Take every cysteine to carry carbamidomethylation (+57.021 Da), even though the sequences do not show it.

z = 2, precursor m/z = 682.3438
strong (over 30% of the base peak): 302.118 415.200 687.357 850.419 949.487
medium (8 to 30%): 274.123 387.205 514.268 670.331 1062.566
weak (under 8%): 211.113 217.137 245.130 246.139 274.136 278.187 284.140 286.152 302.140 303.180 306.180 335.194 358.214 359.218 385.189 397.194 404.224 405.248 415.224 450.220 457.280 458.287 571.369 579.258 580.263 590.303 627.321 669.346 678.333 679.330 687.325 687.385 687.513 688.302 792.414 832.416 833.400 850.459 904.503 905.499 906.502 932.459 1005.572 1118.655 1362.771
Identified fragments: y2+ 303.180, y3+ 404.224, y4+ 590.303, y5+ 687.357, y6+ 850.419, y7+ 949.487, y8+ 1062.566, b2+ 302.118, b3+ 415.200, b4+ 514.268, y2-NH3+ 286.152, y5-H2O+ 669.346, y5-NH3+ 670.331, y6-H2O+ 832.416, y6-NH3+ 833.400, y7-NH3+ 932.459, b3-H2O+ 397.194, a2+ 274.123, a3+ 387.205, internal PW 284.140, internal PWT 385.189
Candidate: [Formyl]-CLIVYPWTQR (confidence 0.90)
Chemical formula: C63H94N16O16S
Precursor mass error: -1.8 ppm
Cleavages seen: 7 of 9
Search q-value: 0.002
Precursor neutral mass: 1362.673 Da

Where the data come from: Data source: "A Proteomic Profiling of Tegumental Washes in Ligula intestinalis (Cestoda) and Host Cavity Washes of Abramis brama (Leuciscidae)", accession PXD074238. The sample: extract: PBS wash with protease inhibitors. Proteins were proteolysed with trypsin. The mass spectrometer used for acquisition was timsTOF Pro.